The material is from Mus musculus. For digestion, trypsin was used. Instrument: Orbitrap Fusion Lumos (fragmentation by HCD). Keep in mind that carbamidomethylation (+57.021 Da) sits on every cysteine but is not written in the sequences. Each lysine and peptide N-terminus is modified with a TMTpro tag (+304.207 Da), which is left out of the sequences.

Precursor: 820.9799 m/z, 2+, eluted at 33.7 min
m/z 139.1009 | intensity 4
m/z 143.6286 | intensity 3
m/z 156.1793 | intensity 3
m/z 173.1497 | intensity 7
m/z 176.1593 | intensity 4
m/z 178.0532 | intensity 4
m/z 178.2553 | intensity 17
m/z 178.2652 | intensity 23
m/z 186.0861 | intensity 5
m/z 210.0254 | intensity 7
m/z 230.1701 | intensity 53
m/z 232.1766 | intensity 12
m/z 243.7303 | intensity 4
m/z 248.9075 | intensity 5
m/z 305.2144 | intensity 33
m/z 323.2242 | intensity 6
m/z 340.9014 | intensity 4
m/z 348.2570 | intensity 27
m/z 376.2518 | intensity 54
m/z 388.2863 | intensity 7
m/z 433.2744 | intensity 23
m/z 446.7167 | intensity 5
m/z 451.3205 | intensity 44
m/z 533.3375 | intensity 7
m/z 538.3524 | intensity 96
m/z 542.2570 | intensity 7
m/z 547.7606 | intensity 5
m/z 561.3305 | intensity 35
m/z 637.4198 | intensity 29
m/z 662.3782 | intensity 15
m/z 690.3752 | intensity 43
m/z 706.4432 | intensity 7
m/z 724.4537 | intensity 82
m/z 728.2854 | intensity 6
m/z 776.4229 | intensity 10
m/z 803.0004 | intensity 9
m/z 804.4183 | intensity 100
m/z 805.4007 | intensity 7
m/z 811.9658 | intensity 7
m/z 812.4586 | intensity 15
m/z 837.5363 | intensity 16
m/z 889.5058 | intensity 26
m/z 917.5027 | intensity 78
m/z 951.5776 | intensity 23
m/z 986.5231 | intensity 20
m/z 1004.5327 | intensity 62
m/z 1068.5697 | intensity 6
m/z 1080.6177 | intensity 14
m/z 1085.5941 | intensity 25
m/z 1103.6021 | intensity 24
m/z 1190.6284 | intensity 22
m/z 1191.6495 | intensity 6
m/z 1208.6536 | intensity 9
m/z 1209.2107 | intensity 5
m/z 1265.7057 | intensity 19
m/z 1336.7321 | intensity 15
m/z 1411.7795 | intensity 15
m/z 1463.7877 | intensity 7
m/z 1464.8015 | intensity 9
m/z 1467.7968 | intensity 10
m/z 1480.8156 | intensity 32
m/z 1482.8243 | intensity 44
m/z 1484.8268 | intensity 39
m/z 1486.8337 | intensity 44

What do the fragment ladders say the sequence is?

Precursor: m/z 820.9799; charge: 2+; neutral mass: 1639.945 Da.

In the y series, reading runs from the C-terminus and begins at water plus a proton (19.018):
y1 451.3205: +432.3027 = K(+304.21)
y2 538.3524: +87.0319 = S
y3 637.4198: +99.0674 = V
y4 724.4537: +87.0339 = S
y5 837.5363: +113.0826 = L/I
y6 951.5776: +114.0413 = N
y7 1080.6177: +129.0401 = E
y9 1265.7057: +185.0880 = a gap (could be A + N, or G + Q, in either order)
Beyond the last y ion, up to the whole peptide (MH+): 375.25 = A with the terminal +304.21

In the b series, reading runs from the N-terminus and begins at a proton (1.007):
b1 376.2518: +375.2445 = A with the terminal +304.21
b2 433.2744: +57.0226 = G
b3 561.3305: +128.0561 = Q
b4 690.3752: +129.0447 = E
b5 804.4183: +114.0431 = N
b6 917.5027: +113.0844 = L/I
b7 1004.5327: +87.0300 = S
b8 1103.6021: +99.0694 = V
b9 1190.6284: +87.0263 = S
Subtract the last b ion from the whole peptide (MH+, less water): 432.31 = K(+304.21)

Calculated mass 1639.939 Da; matched peptide AGQENISVSK. The masses do not tell L from I, so that choice is not read from the ladders.

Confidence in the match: confident, 99%
Identified fragments: internal GQ 186.0861, cleaved tag 305.2144, a1 348.2570, b1 376.2518, b2 433.2744, y1 451.3205, a3 533.3375, y2 538.3524, b3 561.3305, y3 637.4198, a4 662.3782, b4 690.3752, y4-18 706.4432, y4 724.4537, a5 776.4229, b5 804.4183, prec-18^2 811.9658, prec-17^2 812.4586, y5 837.5363, a6 889.5058, b6 917.5027, y6 951.5776, b7-18 986.5231, b7 1004.5327, y7 1080.6177, b8-18 1085.5941, b8 1103.6021, b9 1190.6284, y8-17 1191.6495, y9 1265.7057